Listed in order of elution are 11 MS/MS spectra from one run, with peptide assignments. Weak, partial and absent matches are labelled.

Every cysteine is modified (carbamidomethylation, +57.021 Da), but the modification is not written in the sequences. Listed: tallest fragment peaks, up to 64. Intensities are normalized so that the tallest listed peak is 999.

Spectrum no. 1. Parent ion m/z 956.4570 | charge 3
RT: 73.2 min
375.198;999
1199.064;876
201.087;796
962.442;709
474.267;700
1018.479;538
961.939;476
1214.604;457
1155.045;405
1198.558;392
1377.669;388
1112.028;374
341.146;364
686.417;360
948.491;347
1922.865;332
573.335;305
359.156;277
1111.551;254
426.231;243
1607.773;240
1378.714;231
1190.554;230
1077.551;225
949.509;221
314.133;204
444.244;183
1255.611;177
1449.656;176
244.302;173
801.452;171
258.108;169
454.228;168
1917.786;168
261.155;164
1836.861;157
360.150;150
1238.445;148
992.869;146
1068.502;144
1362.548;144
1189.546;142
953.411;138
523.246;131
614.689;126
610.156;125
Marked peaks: -
Suggested sequence: no confident match
Neutral mass: 2866.349 Da

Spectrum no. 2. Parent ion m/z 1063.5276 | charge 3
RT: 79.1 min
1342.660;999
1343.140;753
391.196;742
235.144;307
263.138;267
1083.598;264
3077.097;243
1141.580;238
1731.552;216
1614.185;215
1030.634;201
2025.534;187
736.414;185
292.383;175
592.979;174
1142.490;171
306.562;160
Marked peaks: 235.144 (a2) | 263.138 (b2) | 391.196 (b3) | 1141.580 (y10) | 1342.660 (y24^2+)
Suggested sequence: YVQLPSEQSELSDDKVEVELYASGLNFK selected as M+1
Conf.: about even, 55%
Neutral mass: 3187.561 Da (M+1 peak)

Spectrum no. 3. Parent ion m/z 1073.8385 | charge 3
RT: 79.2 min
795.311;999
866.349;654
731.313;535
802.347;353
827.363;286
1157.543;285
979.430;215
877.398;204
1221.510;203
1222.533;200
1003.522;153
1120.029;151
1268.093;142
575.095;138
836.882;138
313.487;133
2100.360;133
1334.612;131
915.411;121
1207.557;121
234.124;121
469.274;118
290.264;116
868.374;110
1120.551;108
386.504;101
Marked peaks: 469.274 (LLNQ internal) | 731.313 (y6-CH4SO) | 795.311 (y6) | 802.347 (y7-CH4SO) | 836.882 (b15^2+) | 866.349 (y7) | 877.398 (b16-H2O^2+) | 979.430 (y8) | 1120.551 (b20^2+) | 1334.612 (y11)
Suggested sequence: VTNFSSDVKDAEN(deam)YTVLLNQLAPEM(ox)CSR selected as M+1
Conf.: less likely, 30%
Runners-up: VTN(deam)FSSDVKDAENYTVLLNQLAPEM(ox)CSR selected as M+1 [less likely, 25%]
Neutral mass: 3218.494 Da (M+1 peak)

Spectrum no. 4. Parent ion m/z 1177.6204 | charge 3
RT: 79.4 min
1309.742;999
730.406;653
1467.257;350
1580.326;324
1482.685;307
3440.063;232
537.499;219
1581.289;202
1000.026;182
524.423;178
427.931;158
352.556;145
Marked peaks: 730.406 (y7) | 1309.742 (y12) | 1482.685 (b13)
Suggested sequence: WSHTLVGWTGEVEPVQETAIPLQQIPINTSAK selected as M+1
Conf.: about even, 60%
Neutral mass: 3529.839 Da (M+1 peak)

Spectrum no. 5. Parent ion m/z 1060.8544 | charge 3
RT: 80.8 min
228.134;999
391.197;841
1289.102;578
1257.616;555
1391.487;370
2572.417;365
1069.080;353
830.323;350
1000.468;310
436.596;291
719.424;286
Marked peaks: 228.134 (b2) | 391.197 (b3) | 1289.102 (y22^2+)
Suggested sequence: LNYLVGDQTYTISHFDQGM(ox)YVLGYLPR selected as M+1
Conf.: about even, 60%
Neutral mass: 3179.541 Da (M+1 peak)

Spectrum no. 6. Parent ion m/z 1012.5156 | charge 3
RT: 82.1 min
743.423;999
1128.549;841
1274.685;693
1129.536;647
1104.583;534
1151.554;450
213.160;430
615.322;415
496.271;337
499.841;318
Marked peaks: 213.160 (b2) | 743.423 (y7) | 1104.583 (y10) | 1274.685 (y12)
Suggested sequence: VLGFDSNSAGVDAYGAHVAVDVFPIGIDTK selected as M+1
Conf.: about even, 60%
Neutral mass: 3034.525 Da (M+1 peak)

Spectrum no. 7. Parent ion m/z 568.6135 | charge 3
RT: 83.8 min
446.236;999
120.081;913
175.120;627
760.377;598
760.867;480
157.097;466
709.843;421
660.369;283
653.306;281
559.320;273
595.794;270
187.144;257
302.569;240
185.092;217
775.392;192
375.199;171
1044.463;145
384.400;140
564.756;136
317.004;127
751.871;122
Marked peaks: 120.081 (immonium F) | 157.097 (a2) | 175.120 (y1) | 185.092 (b2) | 375.199 (y3) | 446.236 (y4) | 559.320 (y5) | 595.794 (y10^2+) | 653.306 (y11^2+) | 660.369 (y6) | 709.843 (y12^2+) | 751.871 (y13-NH3^2+) | 760.377 (b7) | 1044.463 (b9)
Suggested sequence: SPTLDVFFDTIAAER and a sodium ion in place of a proton (+21.982 Da), position not fixed by the fragments
Conf.: highly likely, 90%
Neutral mass: 1702.819 Da

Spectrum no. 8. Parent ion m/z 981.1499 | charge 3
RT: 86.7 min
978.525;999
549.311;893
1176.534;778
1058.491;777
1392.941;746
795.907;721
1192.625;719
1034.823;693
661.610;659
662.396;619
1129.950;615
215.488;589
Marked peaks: 549.311 (y4) | 662.396 (y5) | 978.525 (y8) | 1058.491 (b9) | 1192.625 (y10)
Suggested sequence: DLM(ox)LMSHLTEN(deam)IANFDVSTQILFNR selected as M+2
Conf.: less likely, 30%
Runners-up: DLM(ox)LMSHLTENIAN(deam)FDVSTQILFNR selected as M+2 [less likely, 20%]; DLMLM(ox)SHLTENIANFDVSTQILFNR selected as M+3 [less likely, 5%]; DLM(ox)LMSHLTENIANFDVSTQILFNR selected as M+3 [less likely, 5%]
Neutral mass: 2940.428 Da (M+2 peak)

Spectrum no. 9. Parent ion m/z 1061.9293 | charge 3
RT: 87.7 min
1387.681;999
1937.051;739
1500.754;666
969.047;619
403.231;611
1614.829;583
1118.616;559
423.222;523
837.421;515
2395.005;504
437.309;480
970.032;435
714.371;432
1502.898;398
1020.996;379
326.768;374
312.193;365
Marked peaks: 423.222 (y3) | 437.309 (PIII internal) | 714.371 (b7-H2O) | 837.421 (y7) | 969.047 (y17^2+) | 1387.681 (y12) | 1500.754 (y13) | 1937.051 (y17)
Suggested sequence: YGPITSITILGQPIIILHDANIATELFEK selected as M+3
Conf.: about even, 55%
Neutral mass: 3182.766 Da (M+3 peak)

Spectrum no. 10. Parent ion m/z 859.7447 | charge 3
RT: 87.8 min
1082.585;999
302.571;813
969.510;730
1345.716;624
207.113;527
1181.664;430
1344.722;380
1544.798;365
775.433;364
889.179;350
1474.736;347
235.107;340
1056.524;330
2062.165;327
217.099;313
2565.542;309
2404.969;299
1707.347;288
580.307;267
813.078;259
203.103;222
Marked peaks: 207.113 (a2) | 217.099 (b2-H2O) | 235.107 (b2) | 969.510 (y8) | 1082.585 (y9) | 1181.664 (y10) | 1344.722 (y11) | 1345.716 (y11 isotope) | 1544.798 (y13)
Suggested sequence: FSTESSASSFAEYVISDFLFGKR selected as M+2
Conf.: highly likely, 90%
Mods: none; Molecular formula: C118H171N27O38; Neutral mass: 2576.212 Da (M+2 peak)

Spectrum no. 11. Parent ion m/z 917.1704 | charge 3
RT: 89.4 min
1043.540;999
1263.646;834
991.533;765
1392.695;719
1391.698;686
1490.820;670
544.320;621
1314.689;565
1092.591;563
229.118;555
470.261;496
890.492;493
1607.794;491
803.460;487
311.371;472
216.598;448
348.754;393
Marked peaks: 229.118 (b2) | 470.261 (b5) | 803.460 (y7) | 890.492 (y8) | 991.533 (y9) | 1092.591 (y10) | 1263.646 (y12) | 1391.698 (y14) | 1392.695 (y14 isotope)
Suggested sequence: DLGLALTAVQLYVGAGNTTSAITTLER selected as M+1
Conf.: highly likely, 90%
Mods: none; Molecular formula: C120H202N32O41; Neutral mass: 2748.489 Da (M+1 peak)

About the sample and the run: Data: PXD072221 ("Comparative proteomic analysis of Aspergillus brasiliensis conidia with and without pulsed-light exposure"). The biological material was derived from Aspergillus brasiliensis CBS 101740. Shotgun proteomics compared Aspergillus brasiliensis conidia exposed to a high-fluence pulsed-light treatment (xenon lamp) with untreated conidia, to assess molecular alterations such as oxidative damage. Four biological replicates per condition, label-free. For digestion, trypsin was used. Mass spectrometer: Q Exactive HF.